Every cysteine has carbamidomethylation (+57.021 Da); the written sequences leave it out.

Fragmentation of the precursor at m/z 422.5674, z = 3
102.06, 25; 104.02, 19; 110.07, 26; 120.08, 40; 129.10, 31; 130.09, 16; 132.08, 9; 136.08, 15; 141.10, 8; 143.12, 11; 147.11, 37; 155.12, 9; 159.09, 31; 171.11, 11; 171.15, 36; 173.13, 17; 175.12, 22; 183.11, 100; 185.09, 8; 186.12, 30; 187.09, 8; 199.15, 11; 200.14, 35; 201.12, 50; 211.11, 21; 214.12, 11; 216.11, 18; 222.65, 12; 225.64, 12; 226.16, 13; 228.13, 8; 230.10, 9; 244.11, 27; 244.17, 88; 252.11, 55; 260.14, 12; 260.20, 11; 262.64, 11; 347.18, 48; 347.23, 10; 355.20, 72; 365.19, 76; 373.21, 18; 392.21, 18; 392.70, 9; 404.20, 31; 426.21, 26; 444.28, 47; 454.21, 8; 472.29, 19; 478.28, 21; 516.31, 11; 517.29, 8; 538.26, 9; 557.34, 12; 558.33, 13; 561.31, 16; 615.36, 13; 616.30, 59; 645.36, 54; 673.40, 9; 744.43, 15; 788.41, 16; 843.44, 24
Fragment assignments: y1 = 147.11 | y2 = 260.20 | y3 = 347.23 | y4 = 444.28 | y4++ = 222.65 | y5 = 558.33 | y7 = 788.41 | b2 = 252.11 | b3 = 365.19 | b4 = 478.28 | y1-H2O = 129.10 | y1-NH3 = 130.09 | b3-H2O = 347.18 | b5-H2O = 561.31 | imm E = 102.06 | imm H = 110.07
Match: HNLITENPSLK (high, 99%)
Modified residues: none | Calculated monoisotopic mass: 1264.6776 Da | Precursor mass error: +2.2 ppm | Share of listed intensity explained: 29% | Backbone bonds with an ion: 8 of 10 | Protein's organism: Sordaria macrospora | Peptide ends: one end was not made by the enzyme

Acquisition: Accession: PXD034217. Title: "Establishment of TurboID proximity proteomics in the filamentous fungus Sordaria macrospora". Organism of origin: Sordaria macrospora. The sample: material: mycelium; medium: Sordaria Westergaard's medium with 50 nM biotin and 40 mg/L arginine; time: 4 days growth; treatment: biotin boost 10 µM, 30 min; extract: biotin affinity purification (Strep-Tactin). Proteolysis: trypsin. Instrument = Q Exactive HF. The software merged each recognised isotope cluster into one peak at charge 1.